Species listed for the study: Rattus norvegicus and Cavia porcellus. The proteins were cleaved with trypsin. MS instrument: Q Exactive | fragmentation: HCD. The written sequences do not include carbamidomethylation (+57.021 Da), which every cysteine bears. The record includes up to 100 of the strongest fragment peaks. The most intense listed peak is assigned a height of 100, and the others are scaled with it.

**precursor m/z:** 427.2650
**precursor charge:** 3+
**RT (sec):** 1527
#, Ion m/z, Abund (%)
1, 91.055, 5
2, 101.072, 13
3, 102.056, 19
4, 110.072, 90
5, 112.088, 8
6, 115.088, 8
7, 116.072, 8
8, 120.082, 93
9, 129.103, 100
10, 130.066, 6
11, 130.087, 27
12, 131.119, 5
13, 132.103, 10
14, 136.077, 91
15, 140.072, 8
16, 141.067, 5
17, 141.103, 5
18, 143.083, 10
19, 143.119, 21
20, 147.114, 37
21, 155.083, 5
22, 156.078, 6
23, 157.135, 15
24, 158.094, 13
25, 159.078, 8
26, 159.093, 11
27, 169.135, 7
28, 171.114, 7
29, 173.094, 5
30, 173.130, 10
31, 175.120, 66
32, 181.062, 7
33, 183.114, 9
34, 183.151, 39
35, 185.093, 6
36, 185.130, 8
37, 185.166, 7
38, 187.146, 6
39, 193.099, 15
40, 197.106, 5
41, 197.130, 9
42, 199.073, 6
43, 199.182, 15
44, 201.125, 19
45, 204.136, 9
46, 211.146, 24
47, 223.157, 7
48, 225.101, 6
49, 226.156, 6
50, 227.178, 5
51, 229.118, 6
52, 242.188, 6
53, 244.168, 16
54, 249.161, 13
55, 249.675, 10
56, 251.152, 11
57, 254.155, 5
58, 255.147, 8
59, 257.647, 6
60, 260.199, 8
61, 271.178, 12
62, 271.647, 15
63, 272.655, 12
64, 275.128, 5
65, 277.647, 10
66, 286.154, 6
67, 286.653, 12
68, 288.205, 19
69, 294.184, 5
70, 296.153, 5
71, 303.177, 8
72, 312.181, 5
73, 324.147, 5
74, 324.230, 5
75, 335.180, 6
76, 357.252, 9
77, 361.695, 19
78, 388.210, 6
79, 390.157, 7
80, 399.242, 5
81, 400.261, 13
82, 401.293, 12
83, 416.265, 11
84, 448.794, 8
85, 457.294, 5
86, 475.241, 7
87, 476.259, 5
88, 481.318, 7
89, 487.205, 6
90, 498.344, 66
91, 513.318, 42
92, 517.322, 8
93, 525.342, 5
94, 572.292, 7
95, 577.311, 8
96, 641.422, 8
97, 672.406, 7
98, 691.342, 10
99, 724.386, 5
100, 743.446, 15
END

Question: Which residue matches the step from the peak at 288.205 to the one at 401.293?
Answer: Measured gap 113.088 versus residue mass 113.084: a match to leucine or isoleucine (L/I).

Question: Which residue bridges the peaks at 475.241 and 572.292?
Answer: The spacing comes out at 97.051. That corresponds to proline (P), residue mass 97.053.

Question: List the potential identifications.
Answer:
- IHHSPPLPILR (prob. 0.99)

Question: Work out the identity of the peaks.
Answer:
H immonium: 110.072
y1: 175.120
y4: 498.344
y2: 288.205
y1-NH3: 158.094
b5²⁺: 286.653
y2-NH3: 271.178
y3: 401.293
b2: 251.152
b5-H2O²⁺: 277.647
y4²⁺: 249.675
R-NH3 immonium: 112.088
a2: 223.157
b4: 475.241
y4-NH3: 481.318
b5: 572.292
b4-H2O²⁺: 229.118
b6²⁺: 335.180
b3: 388.210
internal LPI: 324.230

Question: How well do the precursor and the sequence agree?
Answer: The calculated value is m/z 427.2593, and the resulting error is +13.3 ppm.

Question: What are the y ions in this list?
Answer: y1, y2, y3 and y4.